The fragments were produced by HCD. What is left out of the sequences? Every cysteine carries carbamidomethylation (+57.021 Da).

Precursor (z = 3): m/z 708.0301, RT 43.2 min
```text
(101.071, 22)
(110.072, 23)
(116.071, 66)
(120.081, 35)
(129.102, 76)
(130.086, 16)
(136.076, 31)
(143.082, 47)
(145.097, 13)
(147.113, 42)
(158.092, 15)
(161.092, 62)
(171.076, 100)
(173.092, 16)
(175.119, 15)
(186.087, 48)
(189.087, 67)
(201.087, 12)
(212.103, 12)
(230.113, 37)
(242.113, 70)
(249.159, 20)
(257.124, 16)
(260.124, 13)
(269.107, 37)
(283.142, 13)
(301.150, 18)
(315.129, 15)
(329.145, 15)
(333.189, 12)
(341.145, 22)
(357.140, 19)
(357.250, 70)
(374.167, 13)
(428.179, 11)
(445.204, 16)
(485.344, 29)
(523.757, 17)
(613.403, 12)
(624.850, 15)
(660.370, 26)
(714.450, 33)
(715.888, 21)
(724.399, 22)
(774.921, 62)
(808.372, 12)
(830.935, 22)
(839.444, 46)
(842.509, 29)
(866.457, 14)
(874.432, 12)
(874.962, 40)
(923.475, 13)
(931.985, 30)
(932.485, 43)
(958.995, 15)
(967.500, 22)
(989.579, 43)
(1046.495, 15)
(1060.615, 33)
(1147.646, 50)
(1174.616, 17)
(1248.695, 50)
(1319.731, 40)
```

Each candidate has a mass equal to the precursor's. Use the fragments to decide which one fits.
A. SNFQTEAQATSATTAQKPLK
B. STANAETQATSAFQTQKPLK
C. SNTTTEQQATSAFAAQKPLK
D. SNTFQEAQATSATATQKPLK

Pick B, STANAETQATSAFQTQKPLK. Counting the matched b and y ions gives 4 for A, 23 for B, 5 for C and 5 for D.

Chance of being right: 0.99
What each peak is:
Q immonium	101.071
F immonium	120.081
y1-H2O	129.102
y1-NH3	130.086
internal-TA-CO	145.097
y1	147.113
internal-AN-CO	158.092
a2	161.092
b2-H2O	171.076
internal-TA	173.092
internal-AN	186.087
b2	189.087
internal-AE	201.087
internal-TQ-H2O	212.103
internal-TQ	230.113
b3-H2O	242.113
internal-ANA	257.124
b3	260.124
internal-TQA-H2O	283.142
internal-TQA	301.150
internal-NAE	315.129
b4-NH3	357.140
y3	357.250
b4	374.167
b5-NH3	428.179
b5	445.204
y4	485.344
y5	613.403
y11^2+	624.850
y12^2+	660.370
y6	714.450
y13-NH3^2+	715.888
y13^2+	724.399
y14^2+	774.921
y15-NH3^2+	830.935
y15^2+	839.444
y7	842.509
y16-NH3^2+	866.457
y16^2+	874.962
y17-NH3^2+	923.475
y17^2+	931.985
y17^2+ isotope	932.485
y18-NH3^2+	958.995
y18^2+	967.500
y8	989.579
y9	1060.615
y10	1147.646
y11	1248.695
y12	1319.731